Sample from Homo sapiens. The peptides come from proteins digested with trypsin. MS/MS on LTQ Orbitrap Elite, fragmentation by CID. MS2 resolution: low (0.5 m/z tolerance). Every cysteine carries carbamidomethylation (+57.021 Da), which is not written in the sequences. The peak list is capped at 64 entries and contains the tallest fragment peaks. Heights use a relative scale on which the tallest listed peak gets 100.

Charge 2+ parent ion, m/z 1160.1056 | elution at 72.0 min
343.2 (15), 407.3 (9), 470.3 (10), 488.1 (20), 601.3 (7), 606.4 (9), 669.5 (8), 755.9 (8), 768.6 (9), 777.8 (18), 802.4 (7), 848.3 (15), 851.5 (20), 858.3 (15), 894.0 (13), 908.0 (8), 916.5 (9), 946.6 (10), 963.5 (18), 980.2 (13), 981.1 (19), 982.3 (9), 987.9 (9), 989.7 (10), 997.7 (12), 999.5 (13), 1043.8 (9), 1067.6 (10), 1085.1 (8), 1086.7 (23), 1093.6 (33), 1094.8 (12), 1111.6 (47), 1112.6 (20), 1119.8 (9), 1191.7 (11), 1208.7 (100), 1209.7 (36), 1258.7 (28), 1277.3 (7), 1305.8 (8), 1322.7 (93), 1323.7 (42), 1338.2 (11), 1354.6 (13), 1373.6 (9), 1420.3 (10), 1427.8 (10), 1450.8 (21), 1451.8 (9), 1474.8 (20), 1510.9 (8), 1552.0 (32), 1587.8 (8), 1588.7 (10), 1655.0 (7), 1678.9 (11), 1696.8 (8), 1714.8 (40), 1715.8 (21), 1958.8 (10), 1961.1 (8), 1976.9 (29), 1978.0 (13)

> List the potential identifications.
VSTAFVYTKNPNGYSFSIPVK (confidence 0.99)

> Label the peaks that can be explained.
343.2,y3
768.6,b7
851.5,b8-H2O
858.3,y15^2
981.1,y17^2
997.7,y9 or b9
1093.6,b10-H2O
1094.8,b10-H2O 13C
1111.6,y10
1112.6,y10 13C
1191.7,b11-NH3 or y11-NH3
1208.7,y11
1209.7,y11 13C
1322.7,y12
1323.7,y12 13C
1450.8,y13
1451.8,y13 13C
1552.0,y14
1714.8,y15
1715.8,y15 13C
1961.1,y17
1976.9,b18
1978.0,b18 13C

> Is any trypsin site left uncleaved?
1 missed: after K9.

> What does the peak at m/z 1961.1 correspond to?
The signal at m/z 1961.1 corresponds to y17, namely the last 17 residues (FVYTKNPNGYSFSIPVK), charge 1+.

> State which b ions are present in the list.
b7 and b18.

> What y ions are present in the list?
y3, y10, y11, y12, y13, y14, y15 and y17.